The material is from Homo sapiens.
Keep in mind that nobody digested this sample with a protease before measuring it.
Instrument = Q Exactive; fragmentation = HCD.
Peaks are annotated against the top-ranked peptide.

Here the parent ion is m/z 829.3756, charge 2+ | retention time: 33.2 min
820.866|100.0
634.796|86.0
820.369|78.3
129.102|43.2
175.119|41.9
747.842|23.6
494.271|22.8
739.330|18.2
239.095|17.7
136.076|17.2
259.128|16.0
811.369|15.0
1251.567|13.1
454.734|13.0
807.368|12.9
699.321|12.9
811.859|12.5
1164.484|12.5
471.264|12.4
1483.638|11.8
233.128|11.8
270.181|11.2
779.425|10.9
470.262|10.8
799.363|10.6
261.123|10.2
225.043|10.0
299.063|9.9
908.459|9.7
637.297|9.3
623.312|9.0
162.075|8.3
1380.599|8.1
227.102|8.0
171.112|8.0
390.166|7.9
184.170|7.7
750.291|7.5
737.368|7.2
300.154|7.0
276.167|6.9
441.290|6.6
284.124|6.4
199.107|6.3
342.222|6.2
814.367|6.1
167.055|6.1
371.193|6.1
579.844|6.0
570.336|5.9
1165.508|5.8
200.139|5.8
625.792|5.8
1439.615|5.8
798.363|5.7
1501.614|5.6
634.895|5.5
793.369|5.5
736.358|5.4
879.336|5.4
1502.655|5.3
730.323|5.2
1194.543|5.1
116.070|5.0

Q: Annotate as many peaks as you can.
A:
136.076	imm. Y
175.119	y1
199.107	internal-PE-CO
227.102	internal-PE
233.128	a2
261.123	b2
276.167	y2
284.124	internal-PEG
390.166	b3
454.734	y7++
494.271	y4
623.312	y5
625.792	y11-H2O++
634.796	y11++
699.321	y12++
739.330	y13-NH3++
747.842	y13++
750.291	b7
779.425	y6
820.369	precursor-H2O++
820.866	precursor-NH3++
879.336	b8
908.459	y7
1164.484	b10
1194.543	y10-NH3
1251.567	y11-NH3
1380.599	y12-NH3
1483.638	b13

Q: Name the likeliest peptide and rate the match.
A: YPEGSSEEREAFTR
Reliability: 0.99

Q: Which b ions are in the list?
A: b2, b3, b7, b8, b10 and b13.